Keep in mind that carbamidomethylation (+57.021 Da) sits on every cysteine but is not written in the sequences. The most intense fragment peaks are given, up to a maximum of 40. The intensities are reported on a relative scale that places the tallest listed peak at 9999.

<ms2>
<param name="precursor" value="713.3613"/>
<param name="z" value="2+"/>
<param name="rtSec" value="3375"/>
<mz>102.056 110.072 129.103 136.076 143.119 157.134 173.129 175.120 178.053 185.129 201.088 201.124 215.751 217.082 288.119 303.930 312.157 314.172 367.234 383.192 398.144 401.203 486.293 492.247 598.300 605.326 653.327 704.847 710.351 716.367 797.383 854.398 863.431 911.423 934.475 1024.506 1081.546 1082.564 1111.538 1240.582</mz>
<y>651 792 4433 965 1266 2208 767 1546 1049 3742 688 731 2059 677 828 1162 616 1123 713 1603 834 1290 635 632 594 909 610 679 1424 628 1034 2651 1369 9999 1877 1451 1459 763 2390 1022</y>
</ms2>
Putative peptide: SEKFAFQAEVNR (high, 98%)
Formula: C63H96N18O20
Theoretical neutral mass: 1424.7048 Da
Precursor mass error: +2.3 ppm
Bonds covered: 6 of 11
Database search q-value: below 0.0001
From protein: Endoplasmin (Hsp90b1, P08113)
Residues: 73-84
Identified fragments: y1 = 175.120 | y6 = 716.367 | y7 = 863.431 | y8 = 934.475 | y9 = 1081.546 | y10 2+ = 605.326 | b2 = 217.082 | b4 = 492.247 | b6 = 710.351 | prec-NH3 2+ = 704.847 | immonium E = 102.056
Apparently also in the isolation window: IAESLGGSGYSVER [z=2] - b2 = 185.129 | b3 = 314.172 | b4 = 401.203 | y5 = 653.327 | y7 = 797.383 | y8 = 854.398 | y9 = 911.423 | y10 = 1024.506 | y11 = 1111.538 | y12 = 1240.582

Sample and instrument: The sample is from Mus musculus. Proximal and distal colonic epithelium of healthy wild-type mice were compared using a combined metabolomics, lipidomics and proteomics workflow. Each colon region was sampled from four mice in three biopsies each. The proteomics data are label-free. Protease: trypsin. MS/MS on Q Exactive HF-X, fragmentation by HCD.